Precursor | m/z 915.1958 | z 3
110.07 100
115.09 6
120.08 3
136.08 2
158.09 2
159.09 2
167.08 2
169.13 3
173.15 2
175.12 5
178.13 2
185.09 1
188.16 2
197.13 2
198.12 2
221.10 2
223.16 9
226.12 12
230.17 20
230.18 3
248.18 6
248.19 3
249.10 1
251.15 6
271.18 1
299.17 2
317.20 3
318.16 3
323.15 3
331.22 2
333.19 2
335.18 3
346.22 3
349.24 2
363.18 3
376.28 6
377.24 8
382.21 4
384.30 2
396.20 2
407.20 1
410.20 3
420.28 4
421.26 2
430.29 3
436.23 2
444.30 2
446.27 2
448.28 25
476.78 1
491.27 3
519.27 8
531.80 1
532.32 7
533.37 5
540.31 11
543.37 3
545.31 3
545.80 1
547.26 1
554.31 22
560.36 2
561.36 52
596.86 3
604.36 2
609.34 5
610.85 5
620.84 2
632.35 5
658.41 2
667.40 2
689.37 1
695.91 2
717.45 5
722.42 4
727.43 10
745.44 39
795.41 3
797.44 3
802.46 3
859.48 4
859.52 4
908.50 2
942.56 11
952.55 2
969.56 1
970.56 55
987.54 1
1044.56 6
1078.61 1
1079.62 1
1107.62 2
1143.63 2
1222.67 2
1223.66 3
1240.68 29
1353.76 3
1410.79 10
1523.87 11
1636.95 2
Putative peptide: [TMT6plex]-FALPSPQHILGLPVGQHIYLSAR, probability 0.99
Modified residues: a TMT 6/10/11-plex tag on the N-terminus
Share of listed intensity explained: 83%
Bond coverage: 20 of 22
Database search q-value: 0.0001
Organism: Homo sapiens
Precursor neutral mass: 2742.566 Da
Order taken from the database: P6-Q7, S21-A22
Fragment ions: 110.07: H immonium, 120.08: F immonium, 136.08: Y immonium, 158.09: y1-NH3, 167.08: internal-PS-H2O, 169.13: internal-PV-CO, 175.12: y1, 185.09: internal-PS, 197.13: internal-PV, 198.12: internal-PQ-CO, 223.16: internal-HI-CO, 226.12: internal-PQ, 230.17: tag ion, 251.15: internal-HI, 323.15: internal-GQH, 333.19: y3, 349.24: a1, 363.18: internal-PQH, 377.24: b1, 382.21: internal-PVGQ, 410.20: internal-PSPQ, 420.28: a2, 421.26: internal-HILG, 436.23: internal-GQHI, 446.27: y4, 448.28: b2, 519.27: internal-PVGQH, 533.37: a3, 545.31: b8-H2O++, 545.80: b8-NH3++, 547.26: internal-PSPQH, 554.31: b8++, 561.36: b3, 609.34: y5, 610.85: b9++, 620.84: y11++, 632.35: internal-PVGQHI, 658.41: b4, 667.40: b10++, 695.91: b11++, 717.45: a5, 722.42: y6, 727.43: b5-H2O, 745.44: b5, 859.48: y7, 942.56: a7, 952.55: b7-H2O, 970.56: b7, 987.54: y8, 1044.56: y9, 1079.62: a8, 1107.62: b8, 1143.63: y10, 1222.67: y11-H2O, 1223.66: y11-NH3, 1240.68: y11, 1353.76: y12, 1410.79: y13, 1523.87: y14, 1636.95: y15

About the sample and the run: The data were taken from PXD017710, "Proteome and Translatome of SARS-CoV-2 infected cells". The origin of the sample is Homo sapiens. Sample conditions: run type: fraction series; material: cells; fraction: 8. Enzyme: trypsin. Run on Q Exactive HF, fragmented with HCD.